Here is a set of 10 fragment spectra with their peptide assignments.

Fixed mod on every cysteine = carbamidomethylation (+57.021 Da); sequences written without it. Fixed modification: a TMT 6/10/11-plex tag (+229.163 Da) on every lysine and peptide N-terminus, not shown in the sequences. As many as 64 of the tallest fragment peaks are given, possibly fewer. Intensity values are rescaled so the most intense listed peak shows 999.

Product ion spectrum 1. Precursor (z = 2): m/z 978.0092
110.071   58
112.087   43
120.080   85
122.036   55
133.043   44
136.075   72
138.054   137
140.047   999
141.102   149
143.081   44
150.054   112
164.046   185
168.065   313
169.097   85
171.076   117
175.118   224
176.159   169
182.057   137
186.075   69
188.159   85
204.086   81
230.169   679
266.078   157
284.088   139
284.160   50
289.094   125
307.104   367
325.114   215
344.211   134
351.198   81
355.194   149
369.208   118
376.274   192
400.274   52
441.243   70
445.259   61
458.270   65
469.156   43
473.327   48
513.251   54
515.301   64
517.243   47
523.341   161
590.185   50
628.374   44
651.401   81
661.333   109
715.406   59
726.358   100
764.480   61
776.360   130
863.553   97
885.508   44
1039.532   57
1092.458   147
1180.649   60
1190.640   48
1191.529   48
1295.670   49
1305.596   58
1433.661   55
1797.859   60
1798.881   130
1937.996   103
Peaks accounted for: 376.274 = y1 +K, 523.341 = y2 +F, 651.401 = y3 +Q, 764.480 = y4 +L, 863.553 = y5 +V, 344.211 = b1 +N, 445.259 = b2 +T, 661.333 = b4 +TD, 776.360 = b5 +D, 1092.458 = b8 +NSD, 1191.529 = b9 +V, 120.080 = F immonium, 230.169 = cleaved tag
Assignment: NTTDDNSDVLQFK (prob. 0.99)
Formula: C78[13C]8H137N19[15N]2O30
Bonds covered: 9 of 12
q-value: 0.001
Species: Nematostella vectensis

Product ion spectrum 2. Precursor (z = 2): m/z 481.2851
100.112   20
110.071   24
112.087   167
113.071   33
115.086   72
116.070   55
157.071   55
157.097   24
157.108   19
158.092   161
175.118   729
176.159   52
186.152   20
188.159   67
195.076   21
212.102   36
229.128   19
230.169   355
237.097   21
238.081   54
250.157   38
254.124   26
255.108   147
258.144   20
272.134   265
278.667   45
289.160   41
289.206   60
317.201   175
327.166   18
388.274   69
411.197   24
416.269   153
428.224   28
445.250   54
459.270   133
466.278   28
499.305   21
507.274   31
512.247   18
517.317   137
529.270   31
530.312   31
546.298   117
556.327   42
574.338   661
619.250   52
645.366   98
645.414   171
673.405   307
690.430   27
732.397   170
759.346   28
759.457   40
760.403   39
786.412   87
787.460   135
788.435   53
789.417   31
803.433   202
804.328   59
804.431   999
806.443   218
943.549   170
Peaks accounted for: 175.118 = y1 +R, 289.160 = y2 +N, 445.250 = y4 +GV, 546.298 = y5 +T, 645.366 = y6 +V, 317.201 = b1 +S, 416.269 = b2 +V, 517.317 = b3 +T, 574.338 = b4 +G, 673.405 = b5 +V, 157.108 = y1-H2O, 158.092 = y1-NH3, 272.134 = y2-NH3, 428.224 = y4-NH3, 529.270 = y5-NH3, 499.305 = b3-H2O, 556.327 = b4-H2O, 289.206 = a1, 388.274 = a2, 645.414 = a5, 157.097 = int(GV), 258.144 = int(VTG), 112.087 = R-NH3 immonium, 230.169 = cleaved tag
Assignment: SVTGVNR (prob. 0.99)
Formula: C37[13C]4H73N12[15N]O13
Bonds covered: 6 of 6
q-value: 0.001
Species: Nematostella vectensis

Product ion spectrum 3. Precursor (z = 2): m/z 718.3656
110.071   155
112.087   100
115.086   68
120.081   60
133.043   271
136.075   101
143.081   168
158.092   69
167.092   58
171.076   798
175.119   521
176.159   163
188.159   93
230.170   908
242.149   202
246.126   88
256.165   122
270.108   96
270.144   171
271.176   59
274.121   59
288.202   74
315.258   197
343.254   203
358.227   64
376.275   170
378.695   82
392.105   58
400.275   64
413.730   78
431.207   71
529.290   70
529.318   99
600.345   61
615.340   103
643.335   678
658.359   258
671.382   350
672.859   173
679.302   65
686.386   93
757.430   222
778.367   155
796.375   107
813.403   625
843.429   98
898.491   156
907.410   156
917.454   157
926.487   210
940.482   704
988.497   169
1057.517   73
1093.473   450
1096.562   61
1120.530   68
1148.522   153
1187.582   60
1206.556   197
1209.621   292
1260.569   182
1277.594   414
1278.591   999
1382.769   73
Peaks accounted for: 175.119 = y1 +R, 288.202 = y2 +I, 679.302 = y5 +CAC, 778.367 = y6 +V, 907.410 = y7 +E, 1093.473 = y9 +GE, 343.254 = b1 +L, 400.275 = b2 +G, 529.318 = b3 +E, 658.359 = b4 +E, 757.430 = b5 +V, 917.454 = b6 +C, 988.497 = b7 +A, 1148.522 = b8 +C, 158.092 = y1-NH3, 271.176 = y2-NH3, 431.207 = y3-NH3, 315.258 = a1, 1120.530 = a8, 392.105 = int(CAC), 112.087 = R-NH3 immonium, 133.043 = C(cam) immonium, 230.170 = cleaved tag
Assignment: LGEEVCACIR (prob. 0.99)
Formula: C56[13C]4H103N16[15N]O19S2
Bonds covered: 9 of 9
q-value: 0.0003
Species: Nematostella vectensis

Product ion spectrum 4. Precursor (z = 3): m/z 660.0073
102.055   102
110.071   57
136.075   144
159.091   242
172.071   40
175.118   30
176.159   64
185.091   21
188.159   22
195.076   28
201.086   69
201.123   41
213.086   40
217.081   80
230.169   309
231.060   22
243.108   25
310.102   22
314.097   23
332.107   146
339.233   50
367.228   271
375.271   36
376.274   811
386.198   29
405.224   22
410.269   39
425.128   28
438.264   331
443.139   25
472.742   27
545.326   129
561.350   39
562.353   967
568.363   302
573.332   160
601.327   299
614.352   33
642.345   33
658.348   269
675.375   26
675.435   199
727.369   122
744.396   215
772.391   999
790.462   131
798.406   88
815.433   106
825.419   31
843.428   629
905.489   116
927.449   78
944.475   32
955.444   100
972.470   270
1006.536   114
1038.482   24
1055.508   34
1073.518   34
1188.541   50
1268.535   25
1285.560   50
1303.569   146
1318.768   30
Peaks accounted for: 376.274 = y1 +K, 562.353 = y2 +W, 675.435 = y3 +L, 790.462 = y4 +D, 905.489 = y5 +D, 1006.536 = y6 +T, 367.228 = b1 +H, 438.264 = b2 +A, 601.327 = b3 +Y, 658.348 = b4 +G, 772.391 = b5 +N, 843.428 = b6 +A, 972.470 = b7 +E, 1073.518 = b8 +T, 1188.541 = b9 +D, 1303.569 = b10 +D, 545.326 = y2-NH3, 825.419 = b6-H2O, 955.444 = b7-NH3, 1055.508 = b8-H2O, 1285.560 = b10-H2O, 339.233 = a1, 410.269 = a2, 573.332 = a3, 744.396 = a5, 815.433 = a6, 944.475 = a7, 172.071 = int(GN), 201.086 = int(AE), 217.081 = int(TD), 231.060 = int(DD), 243.108 = int(GNA), 314.097 = int(TDD-H2O), 332.107 = int(TDD), 102.055 = E immonium, 110.071 = H immonium, 136.075 = Y immonium, 159.091 = W immonium, 230.169 = cleaved tag
Assignment: HAYGNAETDDLWK (prob. 0.99)
Formula: C83[13C]8H134N20[15N]2O27
Bonds covered: 12 of 12
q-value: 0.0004
Species: Nematostella vectensis

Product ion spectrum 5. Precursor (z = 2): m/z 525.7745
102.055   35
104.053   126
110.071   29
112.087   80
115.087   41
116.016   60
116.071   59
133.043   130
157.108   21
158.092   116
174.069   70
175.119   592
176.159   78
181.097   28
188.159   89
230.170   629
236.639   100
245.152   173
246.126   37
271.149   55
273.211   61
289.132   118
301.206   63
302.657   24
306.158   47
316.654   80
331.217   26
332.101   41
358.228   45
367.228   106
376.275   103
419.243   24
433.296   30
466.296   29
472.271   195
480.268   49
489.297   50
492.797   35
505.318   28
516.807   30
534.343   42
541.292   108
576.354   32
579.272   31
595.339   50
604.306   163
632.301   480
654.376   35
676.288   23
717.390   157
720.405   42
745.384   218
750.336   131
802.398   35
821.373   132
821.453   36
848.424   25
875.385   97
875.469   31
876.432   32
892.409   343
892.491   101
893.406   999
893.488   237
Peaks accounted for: 175.119 = y1 +R, 306.158 = y2 +M, 419.243 = y3 +I, 579.272 = y4 +C, 750.336 = y6 +GN, 301.206 = b1 +A, 358.228 = b2 +G, 472.271 = b3 +N, 632.301 = b4 +C, 745.384 = b5 +I, 876.432 = b6 +M, 157.108 = y1-H2O, 158.092 = y1-NH3, 289.132 = y2-NH3, 676.288 = y5-NH3, 273.211 = a1, 604.306 = a4, 717.390 = a5, 848.424 = a6, 332.101 = int(GNC), 104.053 = M immonium, 112.087 = R-NH3 immonium, 133.043 = C(cam) immonium, 230.170 = cleaved tag
Assignment: AGNCIMR (prob. 0.99)
Formula: C39[13C]4H76N13[15N]O12S2
Bonds covered: 6 of 6
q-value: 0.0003

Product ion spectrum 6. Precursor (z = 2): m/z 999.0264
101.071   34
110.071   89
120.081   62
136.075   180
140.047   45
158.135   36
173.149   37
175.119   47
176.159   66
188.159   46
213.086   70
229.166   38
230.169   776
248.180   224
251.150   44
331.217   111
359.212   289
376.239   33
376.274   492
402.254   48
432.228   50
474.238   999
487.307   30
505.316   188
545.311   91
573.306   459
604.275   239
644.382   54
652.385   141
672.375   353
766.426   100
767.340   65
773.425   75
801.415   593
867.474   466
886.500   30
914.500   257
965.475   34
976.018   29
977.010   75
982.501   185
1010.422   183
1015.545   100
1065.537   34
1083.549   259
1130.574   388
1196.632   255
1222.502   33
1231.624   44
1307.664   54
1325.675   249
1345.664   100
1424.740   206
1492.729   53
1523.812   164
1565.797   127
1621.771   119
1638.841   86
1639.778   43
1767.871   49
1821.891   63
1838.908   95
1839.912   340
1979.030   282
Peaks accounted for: 376.274 = y1 +K, 505.316 = y2 +E, 652.385 = y3 +F, 766.426 = y4 +N, 867.474 = y5 +T, 982.501 = y6 +D, 1083.549 = y7 +T, 1196.632 = y8 +L, 1325.675 = y9 +E, 1424.740 = y10 +V, 1523.812 = y11 +V, 1638.841 = y12 +D, 359.212 = b1 +E, 474.238 = b2 +D, 573.306 = b3 +V, 672.375 = b4 +V, 801.415 = b5 +E, 914.500 = b6 +L, 1015.545 = b7 +T, 1130.574 = b8 +D, 1231.624 = b9 +T, 1345.664 = b10 +N, 1492.729 = b11 +F, 1621.771 = b12 +E, 487.307 = y2-H2O, 965.475 = y6-NH3, 1065.537 = y7-H2O, 1307.664 = y9-H2O, 331.217 = a1, 545.311 = a3, 644.382 = a4, 773.425 = a5, 886.500 = a6, 120.081 = F immonium, 230.169 = cleaved tag
Assignment: EDVVELTDTNFEK (prob. 0.99)
Formula: C82[13C]8H143N17[15N]2O31
Bonds covered: 12 of 12
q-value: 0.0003
Species: Nematostella vectensis

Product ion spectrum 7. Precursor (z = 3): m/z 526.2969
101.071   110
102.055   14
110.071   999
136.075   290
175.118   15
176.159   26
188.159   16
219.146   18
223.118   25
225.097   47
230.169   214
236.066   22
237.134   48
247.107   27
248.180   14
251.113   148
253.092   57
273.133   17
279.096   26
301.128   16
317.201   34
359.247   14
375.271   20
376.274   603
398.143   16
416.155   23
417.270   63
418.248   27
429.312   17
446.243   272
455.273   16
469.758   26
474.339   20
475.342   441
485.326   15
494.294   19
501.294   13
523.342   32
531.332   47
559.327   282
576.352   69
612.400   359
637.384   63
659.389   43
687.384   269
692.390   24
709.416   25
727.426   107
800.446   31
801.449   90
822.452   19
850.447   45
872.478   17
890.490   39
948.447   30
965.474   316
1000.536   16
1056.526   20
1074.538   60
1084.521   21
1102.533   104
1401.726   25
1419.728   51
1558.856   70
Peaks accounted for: 376.274 = y1 +K, 475.342 = y2 +V, 612.400 = y3 +H, 727.426 = y4 +D, 890.490 = y5 +Y, 317.201 = b1 +S, 446.243 = b2 +E, 559.327 = b3 +L, 687.384 = b4 +Q, 850.447 = b5 +Y, 965.474 = b6 +D, 1102.533 = b7 +H, 359.247 = y1-NH3, 709.416 = y4-H2O, 872.478 = y5-H2O, 1000.536 = y6-H2O, 948.447 = b6-NH3, 1084.521 = b7-H2O, 418.248 = a2, 531.332 = a3, 659.389 = a4, 822.452 = a5, 1074.538 = a7, 225.097 = int(DH-CO), 237.134 = int(HV), 253.092 = int(DH), 279.096 = int(YD), 416.155 = int(YDH), 101.071 = Q immonium, 102.055 = E immonium, 110.071 = H immonium, 136.075 = Y immonium, 230.169 = cleaved tag
Assignment: SELQYDHVK (prob. 0.99)
Formula: C65[13C]8H115N15[15N]2O21
Bonds covered: 8 of 8
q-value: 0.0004
Species: Nematostella vectensis

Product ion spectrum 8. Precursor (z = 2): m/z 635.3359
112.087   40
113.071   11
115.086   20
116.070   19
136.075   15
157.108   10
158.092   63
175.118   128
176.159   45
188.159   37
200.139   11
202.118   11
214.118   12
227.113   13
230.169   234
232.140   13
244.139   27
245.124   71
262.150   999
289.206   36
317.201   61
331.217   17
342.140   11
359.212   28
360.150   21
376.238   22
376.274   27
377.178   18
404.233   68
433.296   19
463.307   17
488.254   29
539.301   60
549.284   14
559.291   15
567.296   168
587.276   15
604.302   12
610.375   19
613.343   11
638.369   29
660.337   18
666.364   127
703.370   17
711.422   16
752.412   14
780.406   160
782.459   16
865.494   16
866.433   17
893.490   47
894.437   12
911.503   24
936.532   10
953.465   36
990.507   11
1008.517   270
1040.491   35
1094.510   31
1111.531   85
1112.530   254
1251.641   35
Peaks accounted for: 175.118 = y1 +R, 262.150 = y2 +S, 377.178 = y3 +D, 604.302 = y5 +NL, 703.370 = y6 +V, 866.433 = y7 +Y, 953.465 = y8 +S, 317.201 = b1 +S, 404.233 = b2 +S, 567.296 = b3 +Y, 666.364 = b4 +V, 780.406 = b5 +N, 893.490 = b6 +L, 1008.517 = b7 +D, 157.108 = y1-H2O, 158.092 = y1-NH3, 244.139 = y2-H2O, 245.124 = y2-NH3, 360.150 = y3-NH3, 587.276 = y5-NH3, 549.284 = b3-H2O, 990.507 = b7-H2O, 289.206 = a1, 376.238 = a2, 539.301 = a3, 638.369 = a4, 752.412 = a5, 865.494 = a6, 214.118 = int(VN), 112.087 = R-NH3 immonium, 136.075 = Y immonium, 230.169 = cleaved tag
Assignment: SSYVNLDSR (prob. 0.99)
Formula: C51[13C]4H89N14[15N]O19
Bonds covered: 8 of 8
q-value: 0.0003
Species: Nematostella vectensis

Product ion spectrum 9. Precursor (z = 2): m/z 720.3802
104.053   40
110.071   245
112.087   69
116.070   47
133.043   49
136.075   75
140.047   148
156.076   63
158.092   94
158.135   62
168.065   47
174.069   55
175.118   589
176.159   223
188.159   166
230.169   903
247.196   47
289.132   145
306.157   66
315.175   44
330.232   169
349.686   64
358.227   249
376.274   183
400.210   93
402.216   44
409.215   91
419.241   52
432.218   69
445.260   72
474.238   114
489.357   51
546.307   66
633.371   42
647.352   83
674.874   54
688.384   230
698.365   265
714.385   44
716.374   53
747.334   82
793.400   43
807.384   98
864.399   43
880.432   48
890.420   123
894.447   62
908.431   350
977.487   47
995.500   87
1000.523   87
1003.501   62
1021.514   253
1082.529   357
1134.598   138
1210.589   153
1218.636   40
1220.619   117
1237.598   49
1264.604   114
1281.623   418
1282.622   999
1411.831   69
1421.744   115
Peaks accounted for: 175.118 = y1 +R, 306.157 = y2 +M, 419.241 = y3 +I, 633.371 = y5 +TI, 793.400 = y6 +C, 894.447 = y7 +T, 995.500 = y8 +T, 1082.529 = y9 +S, 358.227 = b1 +Q, 445.260 = b2 +S, 546.307 = b3 +T, 647.352 = b4 +T, 807.384 = b5 +C, 908.431 = b6 +T, 1021.514 = b7 +I, 1134.598 = b8 +I, 158.092 = y1-NH3, 289.132 = y2-NH3, 402.216 = y3-NH3, 977.487 = y8-H2O, 890.420 = b6-H2O, 1003.501 = b7-H2O, 330.232 = a1, 880.432 = a6, 104.053 = M immonium, 112.087 = R-NH3 immonium, 133.043 = C(cam) immonium, 230.169 = cleaved tag
Assignment: QSTTCTIIMR (prob. 0.99)
Formula: C56[13C]4H107N16[15N]O19S2
Bonds covered: 9 of 9
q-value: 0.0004
Species: Nematostella vectensis

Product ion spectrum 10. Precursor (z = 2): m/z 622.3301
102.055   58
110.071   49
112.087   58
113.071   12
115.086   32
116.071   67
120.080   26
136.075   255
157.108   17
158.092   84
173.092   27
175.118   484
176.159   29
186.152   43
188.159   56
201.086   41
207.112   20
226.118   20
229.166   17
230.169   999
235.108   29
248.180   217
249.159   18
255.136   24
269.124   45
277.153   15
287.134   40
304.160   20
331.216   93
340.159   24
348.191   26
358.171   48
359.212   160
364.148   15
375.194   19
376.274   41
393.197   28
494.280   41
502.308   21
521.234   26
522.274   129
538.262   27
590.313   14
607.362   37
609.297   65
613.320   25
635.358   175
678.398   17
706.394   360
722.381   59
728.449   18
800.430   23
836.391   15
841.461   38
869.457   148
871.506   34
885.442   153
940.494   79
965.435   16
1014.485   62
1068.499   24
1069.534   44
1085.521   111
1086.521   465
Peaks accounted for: 175.118 = y1 +R, 304.160 = y2 +E, 375.194 = y3 +A, 538.262 = y4 +Y, 609.297 = y5 +A, 722.381 = y6 +I, 885.442 = y7 +Y, 359.212 = b1 +E, 522.274 = b2 +Y, 635.358 = b3 +I, 706.394 = b4 +A, 869.457 = b5 +Y, 940.494 = b6 +A, 1069.534 = b7 +E, 157.108 = y1-H2O, 158.092 = y1-NH3, 287.134 = y2-NH3, 358.171 = y3-NH3, 521.234 = y4-NH3, 331.216 = a1, 494.280 = a2, 607.362 = a3, 678.398 = a4, 841.461 = a5, 613.320 = prec-H2O^2, 173.092 = int(AE-CO), 201.086 = int(AE), 207.112 = int(AY-CO), 235.108 = int(AY), 249.159 = int(YI-CO), 277.153 = int(YI), 348.191 = int(YIA), 364.148 = int(YAE), 102.055 = E immonium, 112.087 = R-NH3 immonium, 136.075 = Y immonium, 230.169 = cleaved tag
Assignment: EYIAYAER (prob. 0.99)
Formula: C54[13C]4H87N12[15N]O17
Bonds covered: 7 of 7
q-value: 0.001
Species: Nematostella vectensis

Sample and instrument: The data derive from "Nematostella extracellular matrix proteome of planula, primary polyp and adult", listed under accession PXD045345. Taxonomy: Nematostella vectensis. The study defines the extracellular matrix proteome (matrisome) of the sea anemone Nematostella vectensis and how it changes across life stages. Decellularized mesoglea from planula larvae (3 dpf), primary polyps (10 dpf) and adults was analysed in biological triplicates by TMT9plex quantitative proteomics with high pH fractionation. Digested with trypsin. Spectra were acquired on Q Exactive.